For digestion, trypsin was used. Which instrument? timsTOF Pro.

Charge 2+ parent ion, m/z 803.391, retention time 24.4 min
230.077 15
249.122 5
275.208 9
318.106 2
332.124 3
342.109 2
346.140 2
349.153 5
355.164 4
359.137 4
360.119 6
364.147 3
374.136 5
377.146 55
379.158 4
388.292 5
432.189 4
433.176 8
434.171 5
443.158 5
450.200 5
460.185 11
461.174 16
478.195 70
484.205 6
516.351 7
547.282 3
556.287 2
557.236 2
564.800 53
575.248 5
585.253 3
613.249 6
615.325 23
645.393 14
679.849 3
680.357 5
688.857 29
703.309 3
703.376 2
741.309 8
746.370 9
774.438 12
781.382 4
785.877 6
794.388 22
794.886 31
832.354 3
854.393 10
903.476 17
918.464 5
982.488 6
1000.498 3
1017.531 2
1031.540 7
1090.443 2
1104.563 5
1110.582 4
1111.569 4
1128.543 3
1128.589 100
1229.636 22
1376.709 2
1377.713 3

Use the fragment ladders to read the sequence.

Precursor m/z 803.391, charge 2+, neutral mass 1604.767 Da.

From the C-terminus, the y series, with water plus one proton (19.018) as its origin:
y2 275.208: +256.190 = maybe K + K
y3 388.292: +113.084 = L/I
y4 516.351: +128.059 = Q
y5 645.393: +129.042 = E
y6 774.438: +129.045 = E
y7 903.476: +129.038 = E
y8 1031.540: +128.064 = Q
y9 1128.589: +97.049 = P
y10 1229.636: +101.047 = T
y11 1376.709: +147.073 = F
What remains between the final y ion and the whole peptide (MH+)? 229.07 = a gap that could be D + N

b series | from N-terminus | start H+ (1.007):
b2 230.077: +229.070 = a gap that could be D + N
b3 377.146: +147.069 = F
b4 478.195: +101.049 = T
b5 575.248: +97.053 = P
b6 703.309: +128.061 = Q
b7 832.354: +129.045 = E
b9 1090.443: +258.089 = maybe E + E

Putting the steps together: (229.070 Da)FTPQEEEQL(256.190 Da). This is not a full sequence. L = Leu or Ile.

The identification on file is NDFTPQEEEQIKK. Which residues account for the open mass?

229.070 = ND (calculated 229.070)
256.190 = KK (calculated 256.190)
Peptide mass: 1604.768 Da (calculated).

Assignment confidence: 99%
Assignments: b2 (230.077) | int FT (249.122) | y2 (275.208) | a3 (349.153) | int PQE (355.164) | b3-18 (359.137) | b3-17 (360.119) | b3 (377.146) | y3 (388.292) | a4 (450.200) | b4-18 (460.185) | b4 (478.195) | int PQEE (484.205) | y4 (516.351) | y9-17(2+) (556.287) | b5-18 (557.236) | y9(2+) (564.800) | b5 (575.248) | int PQEEE (613.249) | y10(2+) (615.325) | y5 (645.393) | y11-18(2+) (679.849) | y11(2+) (688.857) | b6 (703.309) | int PQEEEQ (741.309) | y12(2+) (746.370) | y6 (774.438) | precursor-18(2+) (794.388) | precursor-17(2+) (794.886) | b7 (832.354) | y7 (903.476) | y8 (1031.540) | b9 (1090.443) | y9-18 (1110.582) | y9-17 (1111.569) | y9 (1128.589) | y10 (1229.636) | y11 (1376.709) | y11+i (1377.713)